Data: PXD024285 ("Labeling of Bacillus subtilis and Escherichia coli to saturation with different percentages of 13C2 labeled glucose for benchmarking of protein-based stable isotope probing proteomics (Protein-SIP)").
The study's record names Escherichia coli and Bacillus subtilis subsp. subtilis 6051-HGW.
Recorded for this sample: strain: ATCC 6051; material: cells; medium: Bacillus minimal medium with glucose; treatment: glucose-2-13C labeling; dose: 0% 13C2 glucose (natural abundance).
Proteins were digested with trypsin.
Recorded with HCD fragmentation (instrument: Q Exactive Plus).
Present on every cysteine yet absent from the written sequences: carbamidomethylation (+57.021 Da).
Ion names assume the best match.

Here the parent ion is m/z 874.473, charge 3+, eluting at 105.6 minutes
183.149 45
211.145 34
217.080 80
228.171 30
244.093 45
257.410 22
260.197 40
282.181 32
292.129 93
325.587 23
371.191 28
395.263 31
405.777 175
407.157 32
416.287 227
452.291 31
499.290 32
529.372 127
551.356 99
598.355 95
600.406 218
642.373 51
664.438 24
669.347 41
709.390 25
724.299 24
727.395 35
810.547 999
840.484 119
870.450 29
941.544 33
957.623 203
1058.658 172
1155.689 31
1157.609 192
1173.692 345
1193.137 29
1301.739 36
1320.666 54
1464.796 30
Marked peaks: 260.20 is y2, 416.29 is y4, 529.37 is y5, 600.41 is y6, 810.55 is y8, 405.78 is y8++, 957.62 is y9, 1058.66 is y10, 1173.69 is y11, 1301.74 is y12, 1464.80 is y13, 228.17 is b2, 598.36 is b6, 727.40 is b7, 840.48 is b8, 941.54 is b9, 1157.61 is b11, 1320.67 is b12, 1155.69 is y11-H2O, 642.37 is y12-H2O++, 211.15 is b2-NH3, 452.29 is b4-H2O, 709.39 is b7-H2O, 217.08 is int. SE, 244.09 is int. QD, 282.18 is int. PLA, 292.13 is int. YQ, 371.19 is int. ELGA, 395.26 is int. PLAI, 407.16 is int. YQD, 551.36 is int. PLAIGV
Possible peptides:
1. VKELGAELTSEYQDTFPLAIGVLK	99%
PTMs: none; Molecular formula: C120H193N27O38; Monoisotopic mass: 2620.4000 Da; Intensity explained: 93%; Backbone bonds with an ion: 15 of 23; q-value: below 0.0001; Protein's organism: Bacillus subtilis; Residues the ladder does not order: V1-K2, E3-A6, S10-E11, P17-L18, G21-V22, L23-K24